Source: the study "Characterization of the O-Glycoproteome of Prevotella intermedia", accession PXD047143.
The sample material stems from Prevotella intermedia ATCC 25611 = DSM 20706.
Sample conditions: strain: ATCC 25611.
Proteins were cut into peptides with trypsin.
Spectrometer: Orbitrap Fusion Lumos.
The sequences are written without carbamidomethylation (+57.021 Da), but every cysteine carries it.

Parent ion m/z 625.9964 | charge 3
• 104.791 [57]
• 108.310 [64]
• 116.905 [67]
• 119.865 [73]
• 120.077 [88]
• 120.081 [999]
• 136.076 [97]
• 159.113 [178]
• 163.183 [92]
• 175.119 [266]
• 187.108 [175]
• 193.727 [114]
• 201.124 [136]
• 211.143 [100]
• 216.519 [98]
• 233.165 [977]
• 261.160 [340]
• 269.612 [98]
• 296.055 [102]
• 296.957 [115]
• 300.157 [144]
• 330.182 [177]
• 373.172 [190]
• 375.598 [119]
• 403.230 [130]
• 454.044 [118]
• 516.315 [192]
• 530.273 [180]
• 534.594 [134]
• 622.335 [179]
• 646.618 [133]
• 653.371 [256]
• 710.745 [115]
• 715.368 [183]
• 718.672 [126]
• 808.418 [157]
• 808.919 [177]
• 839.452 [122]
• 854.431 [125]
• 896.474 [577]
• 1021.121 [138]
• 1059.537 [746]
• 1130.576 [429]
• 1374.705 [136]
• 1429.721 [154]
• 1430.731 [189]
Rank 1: FLSVADLAYGWHILDR
Posterior probability: 99%
Mods: none; Molecular formula: C89H130N22O23; Theoretical neutral mass: 1874.9679 Da; Precursor mass error: -0.3 ppm; Backbone bonds with an ion: 11 of 15; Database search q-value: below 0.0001; Stretches of unproven order: F1-L2, S3-V4, A5-D6, L14-D15
Assignments: immonium F 120.081 | a2 233.165 | y8 1059.537 | y7 896.474 | y9 1130.576 | b2 261.160 | y1 175.119 | y5 653.371 | y4 516.315 | internal-SVAD 373.172 | y12 13C 1430.731 | y12^2 715.368 | y8^2 530.273 | y10^2 622.335 | internal-SV-CO 159.113 | b3-H2O 330.182 | y14^2 13C 808.919 | internal-SV 187.108 | y14^2 808.418 | y12 1429.721 | internal-ADL 300.157 | internal-LS 201.124 | y3 403.230 | y6 839.452 | immonium Y 136.076